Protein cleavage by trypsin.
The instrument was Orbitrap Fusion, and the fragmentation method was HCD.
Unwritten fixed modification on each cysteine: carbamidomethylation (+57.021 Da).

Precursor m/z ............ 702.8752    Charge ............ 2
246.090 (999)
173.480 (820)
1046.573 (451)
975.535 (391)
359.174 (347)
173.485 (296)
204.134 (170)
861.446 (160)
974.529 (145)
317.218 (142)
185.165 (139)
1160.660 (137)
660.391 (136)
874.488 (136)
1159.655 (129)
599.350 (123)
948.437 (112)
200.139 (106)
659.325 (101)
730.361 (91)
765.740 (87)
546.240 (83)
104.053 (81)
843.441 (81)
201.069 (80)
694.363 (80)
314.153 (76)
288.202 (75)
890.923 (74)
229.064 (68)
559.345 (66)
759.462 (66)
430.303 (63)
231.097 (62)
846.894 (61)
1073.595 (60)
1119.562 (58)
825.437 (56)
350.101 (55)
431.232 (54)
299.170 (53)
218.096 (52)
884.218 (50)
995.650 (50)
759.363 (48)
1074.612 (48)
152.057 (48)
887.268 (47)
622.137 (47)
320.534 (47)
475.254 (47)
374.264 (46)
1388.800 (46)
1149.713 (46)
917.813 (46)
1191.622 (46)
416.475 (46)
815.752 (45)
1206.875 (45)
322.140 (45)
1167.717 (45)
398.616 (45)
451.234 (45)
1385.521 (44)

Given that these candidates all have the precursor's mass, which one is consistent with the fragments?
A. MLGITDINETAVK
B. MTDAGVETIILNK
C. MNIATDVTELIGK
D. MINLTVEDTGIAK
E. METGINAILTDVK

Choose C, MNIATDVTELIGK. Series b and y, matched ions: 1 for A, 0 for B, 12 for C, 2 for D and 1 for E.

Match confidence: very strong, 99%
Fragment matches: immonium M (104.053); y_2 (204.134); a_2 (218.096); b_2-NH3 (229.064); int. TE (231.097); b_2 (246.090); int. NIA (299.170); y_3 (317.218); b_3 (359.174); y_4 (430.303); y_5 (559.345); y_6 (660.391); precursor-NH3^2 (694.363); y_7 (759.462); y_8 (874.488); y_9 (975.535); y_10 (1046.573); y_11 (1159.655); y_11 iso1 (1160.660)